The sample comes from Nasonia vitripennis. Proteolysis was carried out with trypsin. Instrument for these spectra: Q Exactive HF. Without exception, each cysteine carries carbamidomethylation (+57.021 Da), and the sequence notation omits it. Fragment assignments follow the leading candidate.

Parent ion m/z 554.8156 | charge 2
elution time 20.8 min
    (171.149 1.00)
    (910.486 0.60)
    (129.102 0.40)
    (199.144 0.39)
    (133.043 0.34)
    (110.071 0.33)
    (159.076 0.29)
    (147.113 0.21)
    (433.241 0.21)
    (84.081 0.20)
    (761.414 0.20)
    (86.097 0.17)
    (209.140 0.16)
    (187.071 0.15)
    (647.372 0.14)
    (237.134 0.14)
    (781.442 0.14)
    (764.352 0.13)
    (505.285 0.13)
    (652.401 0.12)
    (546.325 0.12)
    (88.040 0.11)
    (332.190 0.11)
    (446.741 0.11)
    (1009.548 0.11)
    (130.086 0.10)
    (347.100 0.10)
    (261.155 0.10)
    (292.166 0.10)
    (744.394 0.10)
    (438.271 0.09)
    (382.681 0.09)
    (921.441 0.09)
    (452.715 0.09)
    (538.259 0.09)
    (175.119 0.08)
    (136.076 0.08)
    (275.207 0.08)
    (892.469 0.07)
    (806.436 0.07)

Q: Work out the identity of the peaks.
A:
m/z 147.113: y1 +K
m/z 275.207: y2 +K
m/z 438.271: y3 +Y
m/z 652.401: y5 +TI
m/z 781.442: y6 +E
m/z 910.486: y7 +E
m/z 1009.548: y8 +V
m/z 505.285: y8++
m/z 199.144: b2 +VV
m/z 129.102: y1-H2O
m/z 130.086: y1-NH3
m/z 892.469: y7-H2O
m/z 446.741: y7-H2O++
m/z 171.149: a2
m/z 292.166: int. YK
m/z 84.081: K-NH3 immonium
m/z 86.097: L/I immonium
m/z 136.076: Y immonium

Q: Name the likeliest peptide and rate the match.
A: VVEETIYKK
Probability correct: 0.99

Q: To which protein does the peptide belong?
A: Syndecan (100122149, A0A7M7G739), residues 108 to 116.